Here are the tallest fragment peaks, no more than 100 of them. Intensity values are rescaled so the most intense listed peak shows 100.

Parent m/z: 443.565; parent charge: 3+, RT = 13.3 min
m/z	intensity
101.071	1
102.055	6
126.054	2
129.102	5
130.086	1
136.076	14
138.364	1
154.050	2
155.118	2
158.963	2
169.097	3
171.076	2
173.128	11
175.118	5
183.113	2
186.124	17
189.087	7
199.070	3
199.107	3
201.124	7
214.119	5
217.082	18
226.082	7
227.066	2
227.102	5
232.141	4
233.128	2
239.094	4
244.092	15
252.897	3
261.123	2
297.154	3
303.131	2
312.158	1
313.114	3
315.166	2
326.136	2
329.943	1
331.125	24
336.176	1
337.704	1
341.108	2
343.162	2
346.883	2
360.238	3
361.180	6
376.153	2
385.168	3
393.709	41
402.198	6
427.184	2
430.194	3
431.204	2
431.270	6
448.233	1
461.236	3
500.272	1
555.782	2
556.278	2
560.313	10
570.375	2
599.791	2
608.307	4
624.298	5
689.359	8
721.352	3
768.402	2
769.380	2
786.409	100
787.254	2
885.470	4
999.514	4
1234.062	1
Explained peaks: y1 +R = 175.118, y2 +G = 232.141, y3 +K = 360.238, y4 +A = 431.270, y5 +E = 560.313, y6 +E = 689.359, y7 +P = 786.409, y7(2+) = 393.709, y8 +V = 885.470, y9 +N = 999.514, y9(2+) = 500.272, y11(2+) +SE = 608.307, b2 +IS = 201.124, b7 = 769.380, y6-H2O(2+) = 336.176, y7-H2O = 768.402, y10-H2O(2+) = 555.782, y10-NH3(2+) = 556.278, y11-NH3(2+) = 599.791, b2-H2O = 183.113, b3-H2O = 312.158, b4-NH3 = 427.184, a2 = 173.128, internal-KG = 186.124, internal-SE-CO = 189.087, internal-SE-H2O = 199.070, internal-PE-CO = 199.107, internal-NV = 214.119, internal-SE = 217.082, internal-EN-H2O = 226.082, internal-PE = 227.102, internal-EN = 244.092, internal-SEN-H2O = 313.114, internal-SEN = 331.125, internal-ENV = 343.162, internal-SENV = 430.194, imm(E) = 102.055
Peptide matches:
  ISENVPEEAKGR [almost certain]
Mods: none
Molecular formula: C55H93N17O21
Share of listed intensity explained: 78%
From protein: Uncharacterized protein (ASPBRDRAFT_119451, A0A1L9USW0)
Measured neutral mass: 1327.673 Da
Residues whose order the peaks leave open: none

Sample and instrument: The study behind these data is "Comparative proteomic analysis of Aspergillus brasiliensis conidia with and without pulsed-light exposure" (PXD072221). The sample material stems from Aspergillus brasiliensis CBS 101740. Recorded for this sample: strain: CBS 101740; material: conidia; treatment: pulsed light; dose: 1.24 J/cm2. The protease used was trypsin. The instrument was Q Exactive HF.